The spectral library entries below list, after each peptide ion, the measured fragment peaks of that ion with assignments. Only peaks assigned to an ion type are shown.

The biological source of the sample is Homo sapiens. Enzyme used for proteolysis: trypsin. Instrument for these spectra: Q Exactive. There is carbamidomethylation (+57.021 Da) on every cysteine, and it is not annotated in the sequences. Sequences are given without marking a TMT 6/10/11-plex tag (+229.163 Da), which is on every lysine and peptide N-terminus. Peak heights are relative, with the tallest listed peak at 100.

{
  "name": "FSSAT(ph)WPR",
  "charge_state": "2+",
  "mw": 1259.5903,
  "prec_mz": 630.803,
  "peak_list": [[230.169, 100, "intact tag"], [581.813, 35, "precursor-H3PO4²⁺"], [175.118, 33, "y1"], [255.144, 19, "y2-NH3"], [705.378, 12, "b5-H3PO4"], [120.080, 11, "imm F"], [272.171, 10, "y2"], [622.338, 10, "b4"], [551.302, 9, "b3"], [159.091, 9, "imm W"], [377.237, 8, "b1"], [349.242, 8, "a1"], [158.092, 8, "y1-NH3"]]
}
Est. probability: 0.95

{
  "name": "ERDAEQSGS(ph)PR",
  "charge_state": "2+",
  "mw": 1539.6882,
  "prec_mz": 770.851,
  "peak_list": [[721.861, 100, "precursor-H3PO4²⁺"], [272.171, 53, "y2"], [175.119, 32, "y1"], [1171.550, 20, "b9-H3PO4"], [813.387, 16, "b5-NH3"], [613.310, 14, "b3-NH3"], [255.144, 11, "y2-NH3"], [830.418, 9, "b5"], [230.170, 8, "intact tag"], [630.339, 7, "b3"], [542.760, 7, "b8-H2O²⁺"], [928.408, 7, "y9-H3PO4"], [515.313, 6, "b2"], [1017.515, 6, "a7"], [941.449, 5, "b6-NH3"], [158.092, 5, "y1-NH3"], [359.212, 5, "b1"], [634.807, 5, "b10-H3PO4²⁺"], [1102.527, 5, "b8"], [112.087, 5, "imm R-NH3"], [684.348, 4, "b4-NH3"], [586.279, 4, "b9-H3PO4²⁺"], [1045.503, 4, "b7"]]
}
Est. probability: 0.99